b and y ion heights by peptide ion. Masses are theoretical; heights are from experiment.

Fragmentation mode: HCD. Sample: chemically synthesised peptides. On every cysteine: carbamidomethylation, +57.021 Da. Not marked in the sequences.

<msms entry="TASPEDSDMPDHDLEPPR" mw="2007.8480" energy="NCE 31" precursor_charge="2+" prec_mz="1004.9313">
<mz_values>173.092 175.119 260.124 272.172 369.224 498.267 603.782 611.351 704.812 726.378 762.325 803.305 826.846 863.437 875.373 918.889 978.464 1075.517 1206.557 1321.584 1398.511 1408.616 1523.643 1640.638 1652.686 1749.738</mz_values>
<intensity_values>13 10 6 6 100 6 6 19 8 13 13 5 5 37 84 39 7 89 33 13 7 21 14 13 4 10</intensity_values>
<assignment>"b2+" "y1+" "b3+" "y2+" "y3+" "y4+" "y10++" "y5+" "y12++" "y6+" "y13++" "b8+" "y14++" "y7+" "y15++" "y16++" "y8+" "y9+" "y10+" "y11+" "b13+" "y12+" "y13+" "b15+" "y14+" "y15+"</assignment>
</msms>

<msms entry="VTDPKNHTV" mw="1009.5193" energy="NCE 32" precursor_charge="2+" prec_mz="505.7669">
<mz_values>110.071 118.086 201.123 219.134 316.150 348.195 356.193 396.704 405.709 447.227 456.233 470.236 598.331 655.341 695.383 792.400 810.410 893.448 911.458</mz_values>
<intensity_values>3 2 33 19 12 100 9 19 14 28 37 12 10 3 98 22 25 7 16</intensity_values>
<assignment>"imm. H" "y1+" "b2+" "y2+" "b3+" "y6++" "y3+" "b7++" "y7++" "b8++" "y8++" "y4+" "y5+" "b6+" "y6+" "b7+" "y7+" "b8+" "y8+"</assignment>
</msms>

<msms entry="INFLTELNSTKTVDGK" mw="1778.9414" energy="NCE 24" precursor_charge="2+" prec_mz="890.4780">
<mz_values>204.134 319.161 375.203 776.914 949.495 1062.579 1292.669</mz_values>
<intensity_values>100 50 100 100 50 50 100</intensity_values>
<assignment>"y2+" "y3+" "b3+" "y14++" "y9+" "y10+" "y12+"</assignment>
</msms>

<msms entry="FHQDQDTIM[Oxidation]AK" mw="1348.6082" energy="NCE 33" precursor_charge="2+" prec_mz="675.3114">
<mz_values>147.113 218.150 285.135 365.185 413.193 436.680 478.269 528.220 579.317 601.777 656.279 694.344 771.306 822.403 872.353 937.430 985.437 1065.488 1132.473</mz_values>
<intensity_values>9 12 100 18 16 2 4 5 8 24 3 3 4 4 6 12 9 17 1</intensity_values>
<assignment>"y1+" "y2+" "b2+" "y3+" "b3+" "b7++" "y4+" "b4+" "y5+" "y10++" "b5+" "y6+" "b6+" "y7+" "b7+" "y8+" "b8+" "y9+" "b9+"</assignment>
</msms>

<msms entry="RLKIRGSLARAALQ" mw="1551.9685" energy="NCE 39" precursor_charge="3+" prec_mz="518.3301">
<mz_values>147.076 260.160 270.192 334.240 362.751 398.287 462.809 498.327 511.371 521.809 629.373 642.399 698.941 703.957 742.457 829.489 886.510</mz_values>
<intensity_values>100 19 4 19 3 9 3 15 6 3 10 22 29 9 6 6 21</intensity_values>
<assignment>"y1+" "y2+" "b2+" "b5++" "b6++" "b3+" "b8++" "b9++" "b4+" "y10++" "y6+" "y12++" "y13++" "b13++" "y7+" "y8+" "y9+"</assignment>
</msms>

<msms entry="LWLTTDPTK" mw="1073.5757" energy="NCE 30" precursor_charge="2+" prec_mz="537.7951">
<mz_values>147.113 248.160 300.171 345.213 413.255 460.240 481.253 561.288 662.336 775.420 961.499</mz_values>
<intensity_values>2 2 48 28 3 4 2 8 36 100 13</intensity_values>
<assignment>"y1+" "y2+" "b2+" "y3+" "b3+" "y4+" "y8++" "y5+" "y6+" "y7+" "y8+"</assignment>
</msms>

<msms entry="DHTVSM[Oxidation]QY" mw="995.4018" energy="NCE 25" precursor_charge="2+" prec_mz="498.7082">
<mz_values>182.081 253.093 310.140 344.142 354.141 408.171 453.209 457.175 540.241 544.207 687.277 744.323 815.335</mz_values>
<intensity_values>93 29 34 22 19 41 50 10 47 10 92 2 100</intensity_values>
<assignment>"y1+" "b2+" "y2+" "b6++" "b3+" "b7++" "b4+" "y3+" "b5+" "y4+" "b6+" "y6+" "b7+"</assignment>
</msms>

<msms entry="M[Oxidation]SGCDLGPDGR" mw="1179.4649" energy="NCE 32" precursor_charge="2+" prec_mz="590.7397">
<mz_values>175.119 232.140 235.075 292.096 347.167 444.220 452.127 501.242 567.154 614.326 680.238 729.353 889.383 946.405 1033.437</mz_values>
<intensity_values>3 39 28 6 3 26 3 100 8 39 3 31 17 37 16</intensity_values>
<assignment>"y1+" "y2+" "b2+" "b3+" "y3+" "y4+" "b4+" "y5+" "b5+" "y6+" "b6+" "y7+" "y8+" "y9+" "y10+"</assignment>
</msms>

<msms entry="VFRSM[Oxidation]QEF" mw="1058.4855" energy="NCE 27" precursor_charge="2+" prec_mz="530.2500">
<mz_values>166.086 247.144 295.129 319.160 383.189 403.245 423.187 447.711 637.313 657.255 765.371 813.356 894.414 960.424</mz_values>
<intensity_values>82 18 10 3 51 21 5 94 53 4 97 40 100 28</intensity_values>
<assignment>"y1+" "b2+" "y2+" "b5++" "b6++" "b3+" "y3+" "b7++" "b5+" "y5+" "b6+" "y6+" "b7+" "y7+"</assignment>
</msms>

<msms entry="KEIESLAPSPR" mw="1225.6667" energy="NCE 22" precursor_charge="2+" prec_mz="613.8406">
<mz_values>175.119 258.145 272.172 359.204 371.229 456.257 485.272 500.271 527.294 549.793 587.304 640.378 700.388 727.410 771.425 856.452 868.477 955.509 969.536 1098.579</mz_values>
<intensity_values>4 23 6 6 35 100 2 35 81 6 21 31 37 54 63 48 4 6 79 83</intensity_values>
<assignment>"y1+" "b2+" "y2+" "y3+" "b3+" "y4+" "y9++" "b4+" "y5+" "y10++" "b5+" "y6+" "b6+" "y7+" "b7+" "y8+" "b8+" "b9+" "y9+" "y10+"</assignment>
</msms>